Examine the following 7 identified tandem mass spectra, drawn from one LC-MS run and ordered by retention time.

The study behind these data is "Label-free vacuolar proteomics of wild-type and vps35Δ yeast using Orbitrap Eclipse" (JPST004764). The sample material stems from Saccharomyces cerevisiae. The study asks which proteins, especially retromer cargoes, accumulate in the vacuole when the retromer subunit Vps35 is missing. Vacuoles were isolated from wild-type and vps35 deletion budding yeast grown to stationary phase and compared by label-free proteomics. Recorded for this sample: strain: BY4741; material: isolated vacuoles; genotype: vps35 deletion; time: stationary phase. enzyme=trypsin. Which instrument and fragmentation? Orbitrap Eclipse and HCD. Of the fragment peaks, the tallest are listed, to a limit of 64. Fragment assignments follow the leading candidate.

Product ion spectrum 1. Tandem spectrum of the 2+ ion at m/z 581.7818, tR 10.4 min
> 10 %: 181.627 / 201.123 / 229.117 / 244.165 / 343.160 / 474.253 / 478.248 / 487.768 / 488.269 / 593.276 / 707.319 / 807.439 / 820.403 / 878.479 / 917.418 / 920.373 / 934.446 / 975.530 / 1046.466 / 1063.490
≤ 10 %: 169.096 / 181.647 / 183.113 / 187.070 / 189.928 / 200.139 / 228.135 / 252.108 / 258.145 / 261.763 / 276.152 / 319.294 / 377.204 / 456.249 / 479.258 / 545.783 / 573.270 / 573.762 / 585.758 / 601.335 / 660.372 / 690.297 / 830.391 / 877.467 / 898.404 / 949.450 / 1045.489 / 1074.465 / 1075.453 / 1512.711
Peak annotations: 200.14 (internal NL-CO); 201.12 (a2); 228.14 (internal NL); 229.12 (b2); 258.15 (y2-H2O); 276.15 (y2); 343.16 (b3); 377.20 (y3); 456.25 (b4); 478.25 (y4); 573.27 (precursor-NH3²⁺); 593.28 (y5); 690.30 (y6-NH3); 707.32 (y6); 820.40 (y7); 917.42 (y8-NH3); 934.45 (y8); 1045.49 (y9-H2O); 1046.47 (y9-NH3); 1063.49 (y9)
Candidate: VENLNDTTEK 0.99
Backbone bonds with an ion: 8 of 9

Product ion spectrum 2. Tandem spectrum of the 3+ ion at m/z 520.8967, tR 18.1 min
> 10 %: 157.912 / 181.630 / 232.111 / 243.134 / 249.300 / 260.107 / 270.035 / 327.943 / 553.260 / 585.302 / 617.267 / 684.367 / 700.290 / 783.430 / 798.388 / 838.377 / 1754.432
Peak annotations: 553.26 (y4); 617.27 (b5); 700.29 (y5)
Candidate: TYHQSPFM[Oxidation]DQYK 0.90
Backbone bonds with an ion: 3 of 11

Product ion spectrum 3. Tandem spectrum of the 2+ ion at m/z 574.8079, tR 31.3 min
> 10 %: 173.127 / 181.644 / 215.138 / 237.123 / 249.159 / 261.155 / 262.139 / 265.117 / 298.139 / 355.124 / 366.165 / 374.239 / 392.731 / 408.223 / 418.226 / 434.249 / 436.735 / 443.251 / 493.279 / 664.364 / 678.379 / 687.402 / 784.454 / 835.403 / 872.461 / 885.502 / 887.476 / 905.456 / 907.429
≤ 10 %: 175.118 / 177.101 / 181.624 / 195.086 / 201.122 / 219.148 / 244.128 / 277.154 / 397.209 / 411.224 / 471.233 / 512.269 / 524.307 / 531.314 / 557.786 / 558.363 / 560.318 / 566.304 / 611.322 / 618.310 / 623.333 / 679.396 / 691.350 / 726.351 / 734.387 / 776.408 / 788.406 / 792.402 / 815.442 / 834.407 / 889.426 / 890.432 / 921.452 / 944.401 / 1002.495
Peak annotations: 244.13 (y2-H2O); 249.16 (a2); 262.14 (y2); 277.15 (b2); 408.22 (y7²⁺); 418.23 (y4); 436.74 (y8²⁺); 471.23 (b4); 493.28 (y9²⁺); 531.31 (y5); 566.30 (precursor-NH3²⁺); 618.31 (b5); 678.38 (y6); 788.41 (b7); 815.44 (y7); 872.46 (y8); 887.48 (b8); 1002.50 (b9)
Candidate: YLGHFLGVDK 0.99
Backbone bonds with an ion: 9 of 9
Likely co-fragmented peptide: TYTPEAILNK/2 at m/z 575.31, with 261.16 (y2); 265.12 (b2); 366.17 (b3); 374.24 (y3); 558.36 (y5); 687.40 (y6); 784.45 (y7); 885.50 (y8)

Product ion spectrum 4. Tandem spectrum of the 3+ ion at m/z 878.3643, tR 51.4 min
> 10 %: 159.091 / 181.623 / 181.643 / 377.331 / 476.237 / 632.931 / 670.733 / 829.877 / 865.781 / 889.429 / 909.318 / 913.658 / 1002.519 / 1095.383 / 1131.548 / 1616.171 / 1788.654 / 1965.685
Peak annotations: 159.09 (immonium W); 476.24 (y4); 889.43 (y8); 909.32 (b7); 1002.52 (y9); 1095.38 (b8); 1131.55 (y10)
Candidate: M[Oxidation]THC[Carbamidomethyl]SFEWEDYELNDAIEEAK 0.90
Backbone bonds with an ion: 6 of 20

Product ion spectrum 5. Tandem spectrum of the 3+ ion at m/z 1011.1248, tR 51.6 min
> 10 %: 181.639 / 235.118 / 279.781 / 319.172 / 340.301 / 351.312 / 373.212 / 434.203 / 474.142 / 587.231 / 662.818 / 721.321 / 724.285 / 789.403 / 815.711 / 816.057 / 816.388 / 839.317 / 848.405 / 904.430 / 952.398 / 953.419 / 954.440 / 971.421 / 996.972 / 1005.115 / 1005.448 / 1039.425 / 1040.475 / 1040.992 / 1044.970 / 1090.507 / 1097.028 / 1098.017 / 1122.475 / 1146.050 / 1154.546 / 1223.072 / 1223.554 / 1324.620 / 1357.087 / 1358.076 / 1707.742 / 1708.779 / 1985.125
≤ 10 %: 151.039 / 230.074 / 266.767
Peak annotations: 230.07 (b2); 235.12 (internal PH); 319.17 (y3); 434.20 (y4); 474.14 (b4); 587.23 (b5); 662.82 (y11²⁺); 724.29 (b6); 789.40 (y7); 839.32 (b7); 848.41 (y14²⁺); 904.43 (y8); 952.40 (b8); 971.42 (b17²⁺); 996.97 (y17²⁺); 1005.12 (precursor-H2O³⁺); 1005.45 (precursor-NH3³⁺); 1039.43 (b9); 1040.48 (y18²⁺); 1090.51 (y9); 1097.03 (y19²⁺); 1146.05 (y20-NH3²⁺); 1154.55 (y20²⁺); 1223.07 (y21²⁺); 1324.62 (y11); 1357.09 (b23²⁺); 1707.74 (b15)
Candidate: NDDELHDISPSLNEQPHWDLIEDGSR 0.99
Backbone bonds with an ion: 14 of 25

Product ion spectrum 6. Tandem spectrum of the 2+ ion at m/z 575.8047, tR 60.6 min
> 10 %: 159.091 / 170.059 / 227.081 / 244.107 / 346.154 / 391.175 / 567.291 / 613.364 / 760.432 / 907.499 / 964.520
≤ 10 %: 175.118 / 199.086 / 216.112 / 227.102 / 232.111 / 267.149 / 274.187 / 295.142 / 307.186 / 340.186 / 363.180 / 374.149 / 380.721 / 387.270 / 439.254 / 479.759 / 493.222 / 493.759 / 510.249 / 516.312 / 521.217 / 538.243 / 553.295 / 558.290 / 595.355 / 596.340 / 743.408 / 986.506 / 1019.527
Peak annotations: 159.09 (immonium W); 175.12 (y1); 216.11 (a2); 227.10 (internal PE); 244.11 (b2); 267.15 (internal FF-CO); 274.19 (y2); 295.14 (internal FF); 307.19 (y5²⁺); 340.19 (internal PEL); 363.18 (a3); 380.72 (y6²⁺); 387.27 (y3); 391.18 (b3); 439.25 (internal PELV); 510.25 (a4); 516.31 (y4); 538.24 (b4); 567.29 (precursor-NH3²⁺); 595.36 (y5-H2O); 596.34 (y5-NH3); 613.36 (y5); 743.41 (y6-NH3); 760.43 (y6); 907.50 (y7); 964.52 (y8)
Candidate: WGFFPELVR 0.99
Backbone bonds with an ion: 8 of 8

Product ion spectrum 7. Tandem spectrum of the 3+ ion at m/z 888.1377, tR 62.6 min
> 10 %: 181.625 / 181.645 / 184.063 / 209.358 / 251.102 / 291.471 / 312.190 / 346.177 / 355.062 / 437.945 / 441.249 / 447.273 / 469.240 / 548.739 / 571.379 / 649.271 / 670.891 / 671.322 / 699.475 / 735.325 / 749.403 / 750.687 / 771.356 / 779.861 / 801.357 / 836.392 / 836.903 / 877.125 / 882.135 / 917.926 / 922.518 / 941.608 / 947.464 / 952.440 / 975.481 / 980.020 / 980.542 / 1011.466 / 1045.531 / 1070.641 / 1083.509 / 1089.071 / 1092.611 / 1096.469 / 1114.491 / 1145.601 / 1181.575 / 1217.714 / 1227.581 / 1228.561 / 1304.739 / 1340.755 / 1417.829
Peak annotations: 312.19 (internal PTL); 469.24 (b4-NH3); 571.38 (y5); 699.48 (y6); 801.36 (b7-H2O); 882.14 (precursor-H2O³⁺); 922.52 (y16²⁺); 941.61 (y8); 980.02 (y17²⁺); 1070.64 (y9); 1089.07 (y19²⁺); 1114.49 (b10-H2O); 1145.60 (y20²⁺); 1217.71 (y10); 1227.58 (b11-H2O); 1228.56 (b11-NH3); 1304.74 (y11); 1417.83 (y12)
Candidate: QPFLSMDPESILSFEELKPTLIK 0.99
Backbone bonds with an ion: 11 of 22